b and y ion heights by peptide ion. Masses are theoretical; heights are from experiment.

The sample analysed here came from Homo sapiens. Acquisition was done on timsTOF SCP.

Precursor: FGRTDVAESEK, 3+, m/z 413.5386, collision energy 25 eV
mass=517.759;height=999 = y9++
mass=492.230;height=774 = y4+
mass=546.270;height=650 = y10++
mass=563.267;height=445 = y5+
mass=363.187;height=416 = y3+
mass=662.336;height=354 = y6+
mass=577.273;height=306 = b5+
mass=747.378;height=282 = b7+
mass=676.341;height=268 = b6+
mass=482.230;height=249 = b9++

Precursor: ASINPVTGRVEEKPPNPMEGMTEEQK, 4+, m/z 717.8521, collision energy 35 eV
mass=386.203;height=999 = b4+
mass=937.419;height=800 = y16++
mass=404.214;height=548 = y3+
mass=744.329;height=456 = y13++
mass=765.345;height=393 = y6+
mass=533.257;height=383 = y4+
mass=634.304;height=378 = y5+
mass=275.171;height=373 = y2+
mass=822.366;height=354 = y7+
mass=411.687;height=340 = y7++
mass=590.255;height=281 = y10++
mass=1144.038;height=281 = y20++
mass=951.409;height=238 = y8+
mass=872.898;height=44 = y15++

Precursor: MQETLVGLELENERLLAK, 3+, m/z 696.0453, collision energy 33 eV
mass=490.197;height=999 = b4+
mass=849.493;height=982 = y15++
mass=664.383;height=863 = y11++
mass=978.044;height=855 = y17++
mass=914.015;height=762 = y16++
mass=603.281;height=525 = b5+
mass=729.462;height=381 = y6+
mass=389.149;height=195 = b3+
mass=692.893;height=76 = y12++

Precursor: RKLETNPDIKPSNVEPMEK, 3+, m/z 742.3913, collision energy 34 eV
mass=534.296;height=999 = b9++
mass=742.377;height=991 = y13++
mass=477.754;height=652 = b8++
mass=1030.487;height=514 = y9+
mass=515.747;height=485 = y9++
mass=636.337;height=485 = y11++
mass=742.421;height=468 = b6+
mass=861.463;height=468 = b15++
mass=504.249;height=393 = y4+
mass=646.870;height=376 = b11++
mass=598.343;height=372 = b10++
mass=1067.584;height=322 = b9+
mass=527.330;height=318 = b4+
mass=407.196;height=309 = y3+
mass=975.509;height=276 = b17++
mass=954.500;height=222 = b8+
mass=579.795;height=42 = y10++

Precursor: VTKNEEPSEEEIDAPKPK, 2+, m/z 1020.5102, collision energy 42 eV
mass=701.346;height=999 = b6+
mass=540.350;height=859 = y5+
mass=572.304;height=639 = b5+
mass=469.313;height=587 = y4+
mass=443.261;height=526 = b4+
mass=1339.674;height=228 = y12+

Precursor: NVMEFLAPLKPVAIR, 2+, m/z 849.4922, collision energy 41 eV
mass=345.159;height=999 = b3+
mass=555.361;height=730 = y5+
mass=893.593;height=730 = y8+
mass=734.354;height=645 = b6+
mass=359.240;height=638 = y3+
mass=683.456;height=574 = y6+
mass=474.202;height=460 = b4+
mass=805.391;height=404 = b7+
mass=621.270;height=369 = b5+
mass=1353.825;height=333 = y12+
mass=796.540;height=305 = y7+

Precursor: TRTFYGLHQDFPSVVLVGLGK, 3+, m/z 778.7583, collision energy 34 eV
mass=552.783;height=999 = b9++
mass=683.831;height=835 = b11++
mass=748.417;height=737 = y14++
mass=610.296;height=728 = b10++
mass=374.240;height=586 = y4+
mass=558.345;height=568 = y11++
mass=488.754;height=546 = b8++
mass=732.357;height=502 = b12++
mass=833.470;height=462 = y16++
mass=981.018;height=440 = b17++
mass=484.811;height=431 = y10++
mass=685.461;height=431 = y7+
mass=976.500;height=426 = b8+
mass=825.407;height=422 = b14++
mass=1009.528;height=422 = b18++
mass=931.483;height=409 = b16++
mass=669.336;height=404 = b5+
mass=839.441;height=351 = b7+
mass=1094.581;height=338 = b20++
mass=586.392;height=280 = y6+
mass=968.614;height=258 = y10+
mass=726.357;height=249 = b6+
mass=473.308;height=240 = y5+
mass=1230.709;height=240 = y12+
mass=784.529;height=235 = y8+
mass=874.941;height=231 = b15++
mass=1366.654;height=84 = b11+